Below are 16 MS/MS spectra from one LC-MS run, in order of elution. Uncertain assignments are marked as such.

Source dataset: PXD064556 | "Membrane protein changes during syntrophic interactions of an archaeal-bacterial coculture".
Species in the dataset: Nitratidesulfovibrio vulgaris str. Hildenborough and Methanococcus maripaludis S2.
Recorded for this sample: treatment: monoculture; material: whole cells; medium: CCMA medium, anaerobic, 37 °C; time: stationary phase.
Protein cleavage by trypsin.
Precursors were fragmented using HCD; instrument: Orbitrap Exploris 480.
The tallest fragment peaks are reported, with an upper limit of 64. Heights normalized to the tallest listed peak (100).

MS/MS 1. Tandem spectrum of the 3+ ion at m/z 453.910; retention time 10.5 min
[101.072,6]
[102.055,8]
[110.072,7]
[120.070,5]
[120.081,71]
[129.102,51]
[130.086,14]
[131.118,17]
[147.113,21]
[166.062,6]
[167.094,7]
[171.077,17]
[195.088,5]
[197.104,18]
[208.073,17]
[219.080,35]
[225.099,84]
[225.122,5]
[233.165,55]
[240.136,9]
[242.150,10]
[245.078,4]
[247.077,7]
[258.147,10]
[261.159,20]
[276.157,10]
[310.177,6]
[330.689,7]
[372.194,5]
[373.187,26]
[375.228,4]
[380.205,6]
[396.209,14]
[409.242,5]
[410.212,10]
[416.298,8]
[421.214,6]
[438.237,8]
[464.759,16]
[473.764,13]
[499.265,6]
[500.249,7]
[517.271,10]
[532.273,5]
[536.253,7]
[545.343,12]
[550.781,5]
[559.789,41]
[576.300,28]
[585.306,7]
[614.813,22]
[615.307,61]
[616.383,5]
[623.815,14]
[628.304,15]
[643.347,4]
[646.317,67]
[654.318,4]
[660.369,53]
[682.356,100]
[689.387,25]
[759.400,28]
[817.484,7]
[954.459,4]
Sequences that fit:
#1 IQGDEKISNVEK (99%)
Calculated mass: 1358.7042 Da
Matched intensity: 32%
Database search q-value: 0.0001
Neutral mass: 1358.708 Da
Assignments:
101.072	imm(Q)
102.055	imm(E)
129.102	y1-H2O
130.086	y1-NH3
147.113	y1
225.122	b2-NH3
242.150	b2
258.147	y2-H2O
276.157	y2
375.228	y3
409.242	y7++
464.759	y8-H2O++
473.764	y8++
550.781	y10-H2O++
559.789	y10++
576.300	y5
614.813	y11-H2O++
615.307	y11-NH3++
623.815	y11++
654.318	b6-NH3
689.387	y6
817.484	y7

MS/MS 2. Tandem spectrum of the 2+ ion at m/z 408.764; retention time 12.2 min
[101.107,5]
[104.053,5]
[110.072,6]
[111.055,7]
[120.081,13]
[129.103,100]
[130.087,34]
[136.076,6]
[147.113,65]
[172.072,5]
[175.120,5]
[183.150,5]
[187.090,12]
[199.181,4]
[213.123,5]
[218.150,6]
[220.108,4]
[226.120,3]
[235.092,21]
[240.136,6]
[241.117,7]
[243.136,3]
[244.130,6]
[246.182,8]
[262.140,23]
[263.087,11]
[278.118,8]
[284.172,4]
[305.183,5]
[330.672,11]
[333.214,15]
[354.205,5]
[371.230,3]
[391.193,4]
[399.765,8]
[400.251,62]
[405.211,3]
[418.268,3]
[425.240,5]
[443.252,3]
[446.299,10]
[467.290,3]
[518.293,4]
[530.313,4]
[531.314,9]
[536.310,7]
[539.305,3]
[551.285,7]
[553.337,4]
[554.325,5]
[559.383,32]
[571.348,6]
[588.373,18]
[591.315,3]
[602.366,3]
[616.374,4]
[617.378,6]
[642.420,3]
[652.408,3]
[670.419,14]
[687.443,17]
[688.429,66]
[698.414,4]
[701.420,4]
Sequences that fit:
#1 KELLSVK (99%)
Calculated mass: 815.5117 Da
Matched intensity: 62%
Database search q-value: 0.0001
Neutral mass: 815.513 Da
Assignments:
101.107	a1
129.103	y1-H2O
130.087	y1-NH3
147.113	y1
240.136	b2-H2O
241.117	b2-NH3
243.136	int. EL
246.182	y2
333.214	y3
354.205	b3-NH3
371.230	b3
400.251	precursor-NH3++
443.252	int. ELLS
446.299	y4
467.290	b4-NH3
553.337	b5-H2O
554.325	b5-NH3
559.383	y5
571.348	b5
642.420	a6
652.408	b6-H2O
670.419	b6
688.429	y6

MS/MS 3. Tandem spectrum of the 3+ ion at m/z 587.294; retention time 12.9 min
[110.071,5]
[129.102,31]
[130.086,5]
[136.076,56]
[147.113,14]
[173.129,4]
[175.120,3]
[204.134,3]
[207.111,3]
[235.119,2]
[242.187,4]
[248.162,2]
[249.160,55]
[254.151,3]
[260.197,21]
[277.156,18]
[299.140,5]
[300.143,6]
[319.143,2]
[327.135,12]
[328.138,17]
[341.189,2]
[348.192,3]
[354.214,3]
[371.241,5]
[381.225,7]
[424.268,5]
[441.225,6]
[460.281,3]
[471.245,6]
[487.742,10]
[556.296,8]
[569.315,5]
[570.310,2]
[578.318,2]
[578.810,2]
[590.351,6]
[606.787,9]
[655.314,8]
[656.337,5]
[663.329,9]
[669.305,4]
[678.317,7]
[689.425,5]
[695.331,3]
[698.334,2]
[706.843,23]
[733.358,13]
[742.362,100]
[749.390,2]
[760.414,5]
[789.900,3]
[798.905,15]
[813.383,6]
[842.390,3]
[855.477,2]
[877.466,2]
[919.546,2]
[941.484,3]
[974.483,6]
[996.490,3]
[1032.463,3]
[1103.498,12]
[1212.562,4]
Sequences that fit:
#1 YLASLSESERENPHK (99%)
Calculated mass: 1758.8537 Da
Matched intensity: 62%
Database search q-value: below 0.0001
Neutral mass: 1758.860 Da
Assignments:
110.071	imm(H)
129.102	y1-H2O
130.086	y1-NH3
136.076	imm(Y)
147.113	y1
235.119	int. PH
249.160	a2
277.156	b2
348.192	b3
381.225	y3
606.787	y10++
663.329	y11++
698.334	y12-NH3++
706.843	y12++
733.358	y13-H2O++
742.362	y13++
789.900	y14-H2O++
798.905	y14++
996.490	y8
1212.562	y10

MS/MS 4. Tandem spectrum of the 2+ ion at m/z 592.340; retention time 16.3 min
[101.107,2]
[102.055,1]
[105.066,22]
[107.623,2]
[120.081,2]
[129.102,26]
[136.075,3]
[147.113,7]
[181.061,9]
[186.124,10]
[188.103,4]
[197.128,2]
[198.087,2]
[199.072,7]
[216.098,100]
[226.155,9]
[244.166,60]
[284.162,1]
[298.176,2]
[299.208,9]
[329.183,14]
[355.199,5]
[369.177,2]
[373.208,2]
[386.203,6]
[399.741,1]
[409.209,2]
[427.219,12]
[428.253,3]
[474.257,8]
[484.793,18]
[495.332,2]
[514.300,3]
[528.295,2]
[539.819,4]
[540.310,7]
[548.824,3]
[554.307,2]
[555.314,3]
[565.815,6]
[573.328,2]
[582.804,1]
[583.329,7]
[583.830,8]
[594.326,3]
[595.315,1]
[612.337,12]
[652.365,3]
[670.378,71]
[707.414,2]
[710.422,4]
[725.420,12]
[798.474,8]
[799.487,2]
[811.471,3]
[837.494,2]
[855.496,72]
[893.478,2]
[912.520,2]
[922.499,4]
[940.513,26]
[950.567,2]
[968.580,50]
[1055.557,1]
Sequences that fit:
#1 SQIELIPDLR (45%)
#2 QSIELIPDLR (10%)
These differ by one swap of neighbours.
Neutral mass: 1182.665 Da
Assignments, taking the likeliest candidate:
102.055	imm(E)
188.103	a2
198.087	b2-H2O
199.072	b2-NH3
216.098	b2
329.183	b3
386.203	y3-NH3
428.253	y7++
484.793	y8++
539.819	y9-H2O++
540.310	y9-NH3++
548.824	y9++
583.329	precursor-H2O++
583.830	precursor-NH3++
855.496	y7
950.567	y8-H2O
968.580	y8

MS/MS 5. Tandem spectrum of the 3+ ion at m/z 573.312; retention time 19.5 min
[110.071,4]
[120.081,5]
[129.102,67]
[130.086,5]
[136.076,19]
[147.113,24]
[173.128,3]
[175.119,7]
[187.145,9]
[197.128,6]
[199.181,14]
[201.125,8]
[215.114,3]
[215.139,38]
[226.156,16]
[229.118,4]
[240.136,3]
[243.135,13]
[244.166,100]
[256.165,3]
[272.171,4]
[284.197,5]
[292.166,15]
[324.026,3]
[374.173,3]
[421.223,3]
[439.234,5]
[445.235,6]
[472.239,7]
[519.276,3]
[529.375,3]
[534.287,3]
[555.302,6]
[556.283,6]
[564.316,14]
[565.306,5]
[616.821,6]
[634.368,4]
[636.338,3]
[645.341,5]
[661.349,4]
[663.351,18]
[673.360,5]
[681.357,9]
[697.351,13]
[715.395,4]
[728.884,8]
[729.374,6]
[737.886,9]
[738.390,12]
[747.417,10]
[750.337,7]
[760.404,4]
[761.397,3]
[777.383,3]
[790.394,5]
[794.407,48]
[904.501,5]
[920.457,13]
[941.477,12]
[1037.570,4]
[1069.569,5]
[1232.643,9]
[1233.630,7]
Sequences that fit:
#1 EIYKFPPQKDLDPK (45%)
#2 ELYKFPPQKDLDPK (45%)
I/L variants: identical fragment masses.
Neutral mass: 1716.914 Da
Assignments, taking the likeliest candidate:
120.081	imm(F)
129.102	y1-H2O
130.086	y1-NH3
136.076	imm(Y)
147.113	y1
201.125	int. DL-CO
215.139	a2
226.156	y2-H2O
229.118	int. DL
243.135	b2
244.166	y2
292.166	int. YK
439.234	int. YKF
472.239	int. KDLD
519.276	y9++
534.287	b4
663.351	b5-H2O
681.357	b5
697.351	int. PQKDLD
715.395	y6
728.884	b12-H2O++
729.374	b12-NH3++
737.886	b12++
738.390	y12++
760.404	b6-H2O
761.397	b6-NH3
1037.570	y9

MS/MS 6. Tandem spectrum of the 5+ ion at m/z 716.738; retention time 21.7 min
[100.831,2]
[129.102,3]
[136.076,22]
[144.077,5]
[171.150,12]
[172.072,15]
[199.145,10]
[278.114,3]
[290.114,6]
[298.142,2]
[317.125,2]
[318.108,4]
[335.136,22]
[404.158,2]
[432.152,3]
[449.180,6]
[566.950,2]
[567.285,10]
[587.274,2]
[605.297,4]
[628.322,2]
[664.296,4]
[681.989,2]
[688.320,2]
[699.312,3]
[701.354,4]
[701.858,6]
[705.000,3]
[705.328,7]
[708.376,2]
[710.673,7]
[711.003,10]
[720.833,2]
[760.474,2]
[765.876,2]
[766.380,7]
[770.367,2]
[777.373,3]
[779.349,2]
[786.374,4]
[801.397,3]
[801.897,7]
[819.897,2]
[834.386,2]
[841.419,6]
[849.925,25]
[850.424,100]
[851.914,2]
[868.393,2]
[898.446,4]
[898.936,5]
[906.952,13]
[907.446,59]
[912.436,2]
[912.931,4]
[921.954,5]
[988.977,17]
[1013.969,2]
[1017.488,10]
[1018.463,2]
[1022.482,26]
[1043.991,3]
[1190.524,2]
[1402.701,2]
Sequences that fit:
#1 VVVNGNADHAPGNTM[Oxidation]DEGFVVIHGSSGDVTGHSMR (90%)
Calculated mass: 3578.6267 Da
Matched intensity: 9%
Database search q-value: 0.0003
Neutral mass: 3578.654 Da
Assignments:
171.150	a2
199.145	b2
587.274	y5
664.296	y13++
688.320	y6
720.833	y14++
770.367	y15++
819.897	y16++
868.393	y25+++
921.954	y18++
1043.991	y20++
1190.524	y12

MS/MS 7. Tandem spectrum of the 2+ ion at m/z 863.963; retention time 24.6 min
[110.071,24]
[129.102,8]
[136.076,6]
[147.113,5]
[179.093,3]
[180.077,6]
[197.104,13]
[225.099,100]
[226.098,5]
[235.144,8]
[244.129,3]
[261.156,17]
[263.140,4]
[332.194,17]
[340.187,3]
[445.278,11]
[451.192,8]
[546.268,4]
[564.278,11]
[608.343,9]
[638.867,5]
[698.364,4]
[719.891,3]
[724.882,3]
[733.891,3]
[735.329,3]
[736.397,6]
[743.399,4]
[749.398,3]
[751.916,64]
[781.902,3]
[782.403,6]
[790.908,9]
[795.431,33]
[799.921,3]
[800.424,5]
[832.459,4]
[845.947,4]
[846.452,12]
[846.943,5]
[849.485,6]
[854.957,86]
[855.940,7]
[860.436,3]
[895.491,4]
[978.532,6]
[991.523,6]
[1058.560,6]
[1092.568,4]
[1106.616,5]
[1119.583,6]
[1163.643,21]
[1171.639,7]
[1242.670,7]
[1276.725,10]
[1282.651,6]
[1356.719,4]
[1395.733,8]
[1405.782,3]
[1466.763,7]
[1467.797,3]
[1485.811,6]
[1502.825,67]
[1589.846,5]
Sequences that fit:
#1 HSPEIGKELQYLANK (99%)
Calculated mass: 1725.9050 Da
Matched intensity: 86%
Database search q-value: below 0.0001
Neutral mass: 1725.911 Da
Assignments:
110.071	imm(H)
129.102	y1-H2O
136.076	imm(Y)
147.113	y1
197.104	a2
225.099	b2
244.129	y2-NH3
261.156	y2
332.194	y3
340.187	int. PEI
445.278	y4
451.192	b4
546.268	b5-H2O
564.278	b5
608.343	y5
638.867	y11++
698.364	b12++
724.882	b13-H2O++
733.891	b13++
736.397	y6
743.399	y13-NH3++
749.398	b7
751.916	y13++
781.902	b14-H2O++
782.403	b14-NH3++
790.908	b14++
795.431	y14++
832.459	y7-NH3
849.485	y7
854.957	precursor-H2O++
860.436	b8-H2O
978.532	y8
991.523	b9
1106.616	y9
1119.583	b10
1163.643	y10
1276.725	y11
1282.651	b11
1395.733	b12
1405.782	y12
1466.763	b13
1485.811	y13-NH3
1502.825	y13
1589.846	y14

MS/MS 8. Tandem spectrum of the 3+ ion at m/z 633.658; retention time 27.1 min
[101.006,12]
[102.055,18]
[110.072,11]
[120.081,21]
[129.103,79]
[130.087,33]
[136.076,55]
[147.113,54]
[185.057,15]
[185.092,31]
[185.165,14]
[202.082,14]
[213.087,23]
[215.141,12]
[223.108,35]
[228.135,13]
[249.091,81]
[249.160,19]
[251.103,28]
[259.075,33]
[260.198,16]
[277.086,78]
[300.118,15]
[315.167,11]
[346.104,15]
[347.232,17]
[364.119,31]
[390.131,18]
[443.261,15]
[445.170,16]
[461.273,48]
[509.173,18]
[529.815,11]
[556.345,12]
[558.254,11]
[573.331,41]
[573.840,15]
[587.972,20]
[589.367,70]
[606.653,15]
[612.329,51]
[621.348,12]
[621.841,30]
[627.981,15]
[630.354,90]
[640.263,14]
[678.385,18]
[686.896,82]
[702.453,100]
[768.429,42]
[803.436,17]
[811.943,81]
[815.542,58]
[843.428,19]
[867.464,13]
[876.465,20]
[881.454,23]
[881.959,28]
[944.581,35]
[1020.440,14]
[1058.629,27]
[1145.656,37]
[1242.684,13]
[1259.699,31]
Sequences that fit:
#1 M[Oxidation]ESYLNSNEIIKNSLK (99%)
Calculated mass: 1897.9455 Da
Matched intensity: 84%
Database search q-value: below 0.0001
Neutral mass: 1897.952 Da
Assignments:
102.055	imm(E)
129.103	y1-H2O
130.087	y1-NH3
136.076	imm(Y)
147.113	y1
202.082	int. NS
213.087	b2-CH4SO
223.108	int. SY-CO
228.135	int. LN
249.091	a2
251.103	int. SY
259.075	b2-H2O
260.198	y2
277.086	b2
300.118	b3-CH4SO
315.167	int. LNS
346.104	b3-H2O
347.232	y3
364.119	b3
443.261	y4-H2O
445.170	int. NSNE
461.273	y4
509.173	b4-H2O
529.815	y9++
573.331	y10++
589.367	y5
612.329	precursor-CH4SO+++
621.348	y11-H2O++
621.841	y11-NH3++
627.981	precursor-NH3+++
630.354	y11++
640.263	b5
678.385	y12-NH3++
686.896	y12++
702.453	y6
768.429	y13++
803.436	y14-NH3++
811.943	y14++
815.542	y7
867.464	y15-H2O++
876.465	y15++
944.581	y8
1058.629	y9
1145.656	y10
1259.699	y11

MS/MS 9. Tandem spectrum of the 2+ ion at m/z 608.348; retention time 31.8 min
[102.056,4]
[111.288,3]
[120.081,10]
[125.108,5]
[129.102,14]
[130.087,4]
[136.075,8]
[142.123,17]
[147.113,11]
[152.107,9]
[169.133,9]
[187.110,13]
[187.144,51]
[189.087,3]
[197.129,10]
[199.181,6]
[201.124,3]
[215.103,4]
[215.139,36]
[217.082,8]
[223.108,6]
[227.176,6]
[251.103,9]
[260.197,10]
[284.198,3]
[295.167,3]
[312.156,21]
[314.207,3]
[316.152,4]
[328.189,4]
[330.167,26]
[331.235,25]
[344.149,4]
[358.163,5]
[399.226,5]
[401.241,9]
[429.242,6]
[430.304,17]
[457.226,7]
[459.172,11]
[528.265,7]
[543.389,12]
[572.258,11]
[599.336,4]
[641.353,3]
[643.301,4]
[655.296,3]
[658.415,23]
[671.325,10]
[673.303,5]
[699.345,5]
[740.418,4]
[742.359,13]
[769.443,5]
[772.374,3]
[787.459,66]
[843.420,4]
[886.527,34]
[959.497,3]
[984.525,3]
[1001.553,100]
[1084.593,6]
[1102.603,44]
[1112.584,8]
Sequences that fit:
#1 LTDVEDIVALK (99%)
Calculated mass: 1214.6758 Da
Matched intensity: 76%
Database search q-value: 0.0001
Neutral mass: 1214.681 Da
Assignments:
102.056	imm(E)
129.102	y1-H2O
130.087	y1-NH3
147.113	y1
187.110	int. DV-CO
187.144	a2
189.087	int. TD-CO
197.129	b2-H2O
215.103	int. DV
215.139	b2
217.082	int. TD
260.197	y2
284.198	int. IVA
312.156	b3-H2O
314.207	y3-NH3
316.152	int. TDV
328.189	int. DIV
330.167	b3
331.235	y3
344.149	int. DVE
358.163	int. EDI
399.226	int. DIVA
430.304	y4
459.172	int. DVED
543.389	y5
599.336	precursor-H2O++
655.296	b6-H2O
658.415	y6
673.303	b6
769.443	y7-H2O
787.459	y7
886.527	y8
984.525	y9-NH3
1001.553	y9
1084.593	y10-H2O
1102.603	y10

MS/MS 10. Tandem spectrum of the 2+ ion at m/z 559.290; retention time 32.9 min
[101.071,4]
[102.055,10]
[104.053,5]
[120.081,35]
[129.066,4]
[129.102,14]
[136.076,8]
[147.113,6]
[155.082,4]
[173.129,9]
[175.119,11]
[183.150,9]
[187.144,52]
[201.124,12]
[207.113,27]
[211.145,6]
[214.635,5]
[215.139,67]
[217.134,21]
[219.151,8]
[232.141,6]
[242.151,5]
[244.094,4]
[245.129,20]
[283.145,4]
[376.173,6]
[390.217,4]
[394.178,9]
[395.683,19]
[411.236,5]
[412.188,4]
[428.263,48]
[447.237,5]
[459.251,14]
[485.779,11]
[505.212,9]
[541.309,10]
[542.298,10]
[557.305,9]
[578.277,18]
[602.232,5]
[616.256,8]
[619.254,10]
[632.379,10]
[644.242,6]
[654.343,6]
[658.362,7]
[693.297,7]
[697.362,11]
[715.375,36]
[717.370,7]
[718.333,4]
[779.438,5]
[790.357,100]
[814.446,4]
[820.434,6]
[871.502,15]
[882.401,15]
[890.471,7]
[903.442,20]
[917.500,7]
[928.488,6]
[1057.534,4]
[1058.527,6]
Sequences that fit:
#1 TLIPDMGGWK (99%)
Calculated mass: 1116.5638 Da
Matched intensity: 37%
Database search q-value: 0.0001
Neutral mass: 1116.565 Da
Assignments:
104.053	imm(M)
129.102	y1-H2O
147.113	y1
187.144	a2
215.139	b2
390.217	y3
395.683	y7++
447.237	y4
578.277	y5
693.297	y6
790.357	y7
903.442	y8
Probable second peptide in the scan: GAIPFMENVGTEPVGR (3+, m/z 558.62): b2 129.066, y1 175.119, y2 232.141, b3 242.151, y4 428.263, y5 557.305, y7 715.375, y8 814.446, y9 928.488, y10 1057.534

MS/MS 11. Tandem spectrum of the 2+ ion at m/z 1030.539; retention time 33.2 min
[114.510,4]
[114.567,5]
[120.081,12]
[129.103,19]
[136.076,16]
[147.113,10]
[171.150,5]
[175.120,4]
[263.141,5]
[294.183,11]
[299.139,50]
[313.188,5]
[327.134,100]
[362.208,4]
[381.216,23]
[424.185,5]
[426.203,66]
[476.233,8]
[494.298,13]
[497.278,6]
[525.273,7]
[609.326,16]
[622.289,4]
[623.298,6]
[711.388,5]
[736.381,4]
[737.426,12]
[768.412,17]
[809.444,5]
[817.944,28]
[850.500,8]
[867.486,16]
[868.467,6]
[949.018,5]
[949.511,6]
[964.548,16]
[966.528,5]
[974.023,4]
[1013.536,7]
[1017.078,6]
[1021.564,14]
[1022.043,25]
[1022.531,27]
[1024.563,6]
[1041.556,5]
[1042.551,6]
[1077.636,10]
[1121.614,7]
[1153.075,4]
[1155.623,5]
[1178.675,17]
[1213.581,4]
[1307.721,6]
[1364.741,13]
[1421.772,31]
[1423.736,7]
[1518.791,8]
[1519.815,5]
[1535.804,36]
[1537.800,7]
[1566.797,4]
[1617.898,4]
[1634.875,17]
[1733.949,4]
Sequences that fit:
#1 YYVVNGGETLNLKDISFK (99%)
Calculated mass: 2059.0626 Da
Matched intensity: 78%
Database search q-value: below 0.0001
Neutral mass: 2059.063 Da
Assignments:
120.081	imm(F)
129.103	y1-H2O
136.076	imm(Y)
147.113	y1
263.141	int. YV
294.183	y2
299.139	a2
313.188	int. VVN
327.134	b2
362.208	int. YVV
381.216	y3
426.203	b3
494.298	y4
497.278	a4
525.273	b4
609.326	y5
622.289	b5-NH3
711.388	y13++
737.426	y6
768.412	y14++
817.944	y15++
850.500	y7
867.486	y16++
949.018	y17++
964.548	y8
1022.043	precursor-NH3++
1077.636	y9
1178.675	y10
1307.721	y11
1364.741	y12
1421.772	y13
1518.791	y14-NH3
1535.804	y14
1566.797	b14
1634.875	y15
1733.949	y16

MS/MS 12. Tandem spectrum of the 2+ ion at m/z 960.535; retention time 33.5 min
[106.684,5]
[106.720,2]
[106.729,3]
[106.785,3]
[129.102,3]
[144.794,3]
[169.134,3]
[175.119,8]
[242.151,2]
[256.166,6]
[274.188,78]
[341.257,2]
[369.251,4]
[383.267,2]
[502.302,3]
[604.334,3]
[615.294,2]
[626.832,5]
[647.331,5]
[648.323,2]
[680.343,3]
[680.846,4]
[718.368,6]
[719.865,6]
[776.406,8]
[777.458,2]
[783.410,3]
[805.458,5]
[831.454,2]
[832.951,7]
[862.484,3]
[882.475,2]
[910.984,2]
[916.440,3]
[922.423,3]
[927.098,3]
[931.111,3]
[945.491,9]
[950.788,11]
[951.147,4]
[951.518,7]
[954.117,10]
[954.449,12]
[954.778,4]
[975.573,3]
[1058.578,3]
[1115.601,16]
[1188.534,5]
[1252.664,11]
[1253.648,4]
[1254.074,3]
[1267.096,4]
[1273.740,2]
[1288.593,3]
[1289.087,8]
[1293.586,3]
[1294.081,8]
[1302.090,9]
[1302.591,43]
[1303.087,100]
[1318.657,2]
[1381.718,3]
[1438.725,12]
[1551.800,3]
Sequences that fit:
#1 VGVLLGEHGINIAGMQVGR (99%)
Calculated mass: 1919.0411 Da
Matched intensity: 29%
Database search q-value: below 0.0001
Neutral mass: 1919.055 Da
Assignments:
129.102	a2
175.119	y1
242.151	int. IAG
256.166	b3
341.257	a4
369.251	b4
383.267	int. GVLL
626.832	y12++
647.331	y6
718.368	y7
719.865	y14++
776.406	y15++
777.458	a8
805.458	b8
831.454	y8
832.951	y16++
862.484	b9
882.475	y17++
945.491	y9
951.518	precursor-H2O++
975.573	b10
1058.578	y10
1115.601	y11
1252.664	y12
1273.740	b13
1381.718	y13
1438.725	y14
1551.800	y15

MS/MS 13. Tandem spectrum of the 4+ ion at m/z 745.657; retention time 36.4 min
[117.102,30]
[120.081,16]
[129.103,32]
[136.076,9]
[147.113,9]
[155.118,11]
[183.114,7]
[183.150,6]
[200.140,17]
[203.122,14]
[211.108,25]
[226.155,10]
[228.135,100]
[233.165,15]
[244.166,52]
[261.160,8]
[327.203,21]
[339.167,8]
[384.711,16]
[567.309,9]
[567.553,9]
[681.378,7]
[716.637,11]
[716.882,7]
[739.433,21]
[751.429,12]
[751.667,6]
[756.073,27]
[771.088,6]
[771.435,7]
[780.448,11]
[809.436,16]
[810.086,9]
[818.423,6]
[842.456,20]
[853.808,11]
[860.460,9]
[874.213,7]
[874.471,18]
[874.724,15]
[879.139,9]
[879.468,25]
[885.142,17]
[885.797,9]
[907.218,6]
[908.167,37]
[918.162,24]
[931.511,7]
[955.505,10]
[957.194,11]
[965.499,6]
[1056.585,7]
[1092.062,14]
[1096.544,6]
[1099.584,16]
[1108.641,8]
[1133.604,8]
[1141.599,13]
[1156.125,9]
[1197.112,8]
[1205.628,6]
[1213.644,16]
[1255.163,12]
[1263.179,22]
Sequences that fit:
#1 VQVQVDLSDDSNRIIEIFKAQHSIPK (90%)
Calculated mass: 2978.5825 Da
Matched intensity: 50%
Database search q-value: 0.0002
Neutral mass: 2978.599 Da
Assignments:
120.081	imm(F)
129.103	y1-H2O
147.113	y1
200.140	a2
211.108	b2-NH3
226.155	y2-H2O
228.135	b2
233.165	int. IF-CO
244.166	y2
261.160	int. IF
327.203	b3
771.088	y20+++
780.448	y7
809.436	y21+++
842.456	y22+++
885.142	y23+++
918.162	y24+++
1092.062	b19-NH3++
1099.584	y19++
1156.125	y20++
1213.644	y21++
1263.179	y22++

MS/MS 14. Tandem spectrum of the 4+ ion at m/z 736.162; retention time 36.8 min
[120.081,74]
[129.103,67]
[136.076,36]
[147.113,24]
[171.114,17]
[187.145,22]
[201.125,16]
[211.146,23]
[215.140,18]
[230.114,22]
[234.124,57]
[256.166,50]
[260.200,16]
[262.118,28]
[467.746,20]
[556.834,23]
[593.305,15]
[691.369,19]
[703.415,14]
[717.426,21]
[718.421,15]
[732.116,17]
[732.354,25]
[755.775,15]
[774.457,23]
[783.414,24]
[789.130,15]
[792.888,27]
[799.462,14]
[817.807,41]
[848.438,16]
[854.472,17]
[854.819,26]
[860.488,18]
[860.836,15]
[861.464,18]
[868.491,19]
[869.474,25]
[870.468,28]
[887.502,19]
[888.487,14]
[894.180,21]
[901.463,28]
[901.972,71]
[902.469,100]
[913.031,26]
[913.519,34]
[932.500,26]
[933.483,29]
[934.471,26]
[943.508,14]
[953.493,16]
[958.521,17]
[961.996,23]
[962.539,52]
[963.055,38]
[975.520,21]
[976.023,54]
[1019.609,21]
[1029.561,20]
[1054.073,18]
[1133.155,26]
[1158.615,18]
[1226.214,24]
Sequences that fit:
#1 NFTQSVDLIVNLKELDLSRPENRLK (90%)
Calculated mass: 2940.6033 Da
Matched intensity: 33%
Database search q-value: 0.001
Neutral mass: 2940.619 Da
Assignments:
120.081	imm(F)
129.103	y1-H2O
147.113	y1
234.124	a2
260.200	y2
262.118	b2
556.834	y9++
717.426	y18+++
755.775	y19+++
799.462	y13++
817.807	y21+++
860.488	y22+++
894.180	y23+++
913.031	y15++
932.500	b24+++
962.539	y16++
1133.155	y19++
1226.214	y21++

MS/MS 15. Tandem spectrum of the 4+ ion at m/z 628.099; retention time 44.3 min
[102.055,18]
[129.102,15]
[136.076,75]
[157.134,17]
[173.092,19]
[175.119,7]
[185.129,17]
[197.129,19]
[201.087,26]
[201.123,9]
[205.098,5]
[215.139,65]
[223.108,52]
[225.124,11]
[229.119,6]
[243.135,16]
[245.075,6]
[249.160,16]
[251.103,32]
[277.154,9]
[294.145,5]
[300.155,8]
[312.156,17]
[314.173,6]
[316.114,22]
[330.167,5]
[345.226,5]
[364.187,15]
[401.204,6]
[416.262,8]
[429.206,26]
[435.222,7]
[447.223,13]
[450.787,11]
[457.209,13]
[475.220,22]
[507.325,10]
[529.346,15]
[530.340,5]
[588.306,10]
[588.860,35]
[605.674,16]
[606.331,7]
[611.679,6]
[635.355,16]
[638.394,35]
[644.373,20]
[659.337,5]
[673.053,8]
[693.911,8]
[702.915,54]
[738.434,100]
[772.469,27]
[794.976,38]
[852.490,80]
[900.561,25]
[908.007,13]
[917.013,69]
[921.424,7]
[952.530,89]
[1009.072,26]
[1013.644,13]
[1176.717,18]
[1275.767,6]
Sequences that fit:
#1 ELSYLAEDLAEVYIKKDLAAVR (99%)
Calculated mass: 2508.3476 Da
Matched intensity: 90%
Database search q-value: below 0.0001
Neutral mass: 2508.367 Da
Assignments:
102.055	a1
136.076	imm(Y)
157.134	int. LA-CO
173.092	int. AE-CO
175.119	y1
185.129	int. LA
201.087	int. AE
201.123	int. LS
215.139	a2
223.108	int. SY-CO
225.124	b2-H2O
229.119	int. DL
243.135	b2
245.075	int. ED
249.160	int. YL-CO
251.103	int. SY
277.154	int. YL
300.155	int. DLA
312.156	b3-H2O
314.173	int. LAE
316.114	int. AED
330.167	b3
345.226	y3
364.187	int. LSY
416.262	y4
435.222	int. SYLA
450.787	y8++
475.220	b4-H2O
507.325	y9++
529.346	y5
588.306	b5-H2O
588.860	y10++
611.679	y16+++
635.355	y17+++
638.394	y11++
644.373	y6
659.337	b6-H2O
673.053	y18+++
693.911	y12-H2O++
702.915	y12++
738.434	y13++
772.469	y7
794.976	y14++
852.490	y15++
900.561	y8
908.007	y16-H2O++
917.013	y16++
921.424	b8
952.530	y17++
1009.072	y18++
1013.644	y9
1176.717	y10

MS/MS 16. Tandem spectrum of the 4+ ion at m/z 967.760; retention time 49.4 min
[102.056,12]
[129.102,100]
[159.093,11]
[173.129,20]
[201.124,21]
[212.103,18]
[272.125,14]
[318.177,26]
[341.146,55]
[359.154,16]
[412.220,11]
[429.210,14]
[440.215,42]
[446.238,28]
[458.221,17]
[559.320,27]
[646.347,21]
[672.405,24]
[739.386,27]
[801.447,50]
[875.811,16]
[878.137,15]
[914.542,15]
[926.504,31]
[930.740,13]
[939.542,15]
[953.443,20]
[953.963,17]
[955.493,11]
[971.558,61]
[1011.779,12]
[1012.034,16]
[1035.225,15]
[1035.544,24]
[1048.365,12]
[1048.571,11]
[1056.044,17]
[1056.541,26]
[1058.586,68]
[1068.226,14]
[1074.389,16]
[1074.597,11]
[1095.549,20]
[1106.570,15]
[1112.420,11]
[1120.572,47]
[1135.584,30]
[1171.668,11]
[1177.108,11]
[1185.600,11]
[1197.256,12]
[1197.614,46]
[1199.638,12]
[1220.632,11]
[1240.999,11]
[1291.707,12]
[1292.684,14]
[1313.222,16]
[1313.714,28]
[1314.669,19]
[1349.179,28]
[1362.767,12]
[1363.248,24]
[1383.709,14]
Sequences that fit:
#1 GDVSVPVEMDKILPEKIQEMSLEEISGIELIQGNK (45%)
#2 GDVSVPVEMDKIIPEKIQEMSLEEISGIELIQGNK (45%)
I/L variants: identical fragment masses.
Neutral mass: 3867.011 Da
Assignments, taking the likeliest candidate:
102.056	imm(E)
129.102	y1-H2O
272.125	b3
318.177	y3
341.146	b4-H2O
359.154	b4
429.210	y4-NH3
440.215	b5-H2O
446.238	y4
458.221	b5
559.320	y5
672.405	y6
801.447	y7
914.542	y8
971.558	y9
1058.586	y10
1171.668	y11
1185.600	y21-H2O++
1199.638	y32+++
1349.179	b24++
1383.709	b13